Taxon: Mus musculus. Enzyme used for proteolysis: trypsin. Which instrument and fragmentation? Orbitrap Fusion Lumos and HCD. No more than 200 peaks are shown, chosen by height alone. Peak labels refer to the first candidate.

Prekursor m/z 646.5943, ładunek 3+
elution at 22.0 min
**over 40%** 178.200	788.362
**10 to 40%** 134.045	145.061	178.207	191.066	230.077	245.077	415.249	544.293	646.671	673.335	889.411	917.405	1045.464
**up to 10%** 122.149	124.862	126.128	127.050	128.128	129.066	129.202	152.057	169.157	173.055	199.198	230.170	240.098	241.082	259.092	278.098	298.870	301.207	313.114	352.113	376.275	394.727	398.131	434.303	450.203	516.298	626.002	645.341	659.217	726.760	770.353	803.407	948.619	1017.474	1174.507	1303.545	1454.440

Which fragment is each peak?
126.128 (tag reporter); 127.050 (int SG-H2O); 128.128 (tag reporter); 129.066 (int GA); 134.045 (y1); 145.061 (int SG); 173.055 (y2-H2O); 191.066 (y2); 230.077 (int GGD); 230.170 (tag ion); 241.082 (int EE-H2O); 245.077 (int ED); 259.092 (int EE); 278.098 (y3); 301.207 (b1); 415.249 (b2); 516.298 (a3); 544.293 (b3); 645.341 (a4); 673.335 (b4); 770.353 (b5-H2O); 788.362 (b5); 889.411 (a6); 917.405 (b6); 1017.474 (a7); 1045.464 (b7); 1174.507 (b8); 1303.545 (b9)

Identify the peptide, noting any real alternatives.
[TMT6plex]-ANEEDEQEEGGDGASGD
Conf.: very strong
Not ruled out: none in contention

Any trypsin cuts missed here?
Missed sites: 0.

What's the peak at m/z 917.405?
Peak at m/z 917.405, assigned b6: the first 6 residues (ANEEDE), charge 1+.